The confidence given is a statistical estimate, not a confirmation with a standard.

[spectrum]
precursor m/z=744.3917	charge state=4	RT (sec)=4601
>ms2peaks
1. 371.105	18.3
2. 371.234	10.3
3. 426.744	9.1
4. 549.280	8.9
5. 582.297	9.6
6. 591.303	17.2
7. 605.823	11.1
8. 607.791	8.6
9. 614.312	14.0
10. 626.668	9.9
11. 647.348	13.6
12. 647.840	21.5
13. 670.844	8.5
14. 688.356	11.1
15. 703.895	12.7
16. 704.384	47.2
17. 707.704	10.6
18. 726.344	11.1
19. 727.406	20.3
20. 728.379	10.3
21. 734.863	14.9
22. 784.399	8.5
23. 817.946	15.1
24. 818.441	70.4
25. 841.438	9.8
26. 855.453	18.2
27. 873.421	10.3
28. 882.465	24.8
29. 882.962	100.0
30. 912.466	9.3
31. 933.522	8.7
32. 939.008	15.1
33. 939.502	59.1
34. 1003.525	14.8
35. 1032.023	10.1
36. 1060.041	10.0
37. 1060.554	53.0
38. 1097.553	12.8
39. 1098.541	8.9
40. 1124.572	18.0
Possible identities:
* KLEDQLQGGQLEEVILQ(+0.98)AEHELNLAR, low, 60%
* KLEDQLQGGQLEEVILQAEHELN(+0.98)LAR, very low, 30%
Positional isomers that this scan does not fully resolve.
Protein: NADH dehydrogenase [ubiquinone] 1 alpha subcomplex subunit 5 (NDUFA5, Q16718) | Protein positions: 67-92 | Protein's organism: Homo sapiens
Peak annotations, taking the likeliest candidate: 426.744 = y(7)^2+ | 591.303 = y(10)^2+ | 647.840 = y(11)^2+ | 704.384 = y(12)^2+ | 818.441 = y(14)^2+ | 882.962 = y(15)^2+ | 939.502 = y(16)^2+ | 626.668 = y(16)^3+ | 1003.525 = y(17)^2+ | 1032.023 = y(18)^2+ | 688.356 = y(18)^3+ | 1060.554 = y(19)^2+ | 1124.572 = y(20)^2+ | 371.234 = b(3) | 614.312 = b(5) | 727.406 = b(6) | 855.453 = b(7) | 912.466 = b(8) | 1097.553 = b(10) | 549.280 = b(10)^2+ | 605.823 = b(11)^2+ | 734.863 = b(13)^2+ | 784.399 = b(14)^2+ | 582.297 = y(10)-H2O^2+ | 726.344 = b(13)-NH3^2+

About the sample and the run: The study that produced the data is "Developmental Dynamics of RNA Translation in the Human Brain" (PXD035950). The sample material stems from Homo sapiens. Sample details: material: cerebral cortex; time: adult. Enzyme used for proteolysis: trypsin. The measurements used LTQ Orbitrap Velos as the mass spectrometer and CID for fragmentation.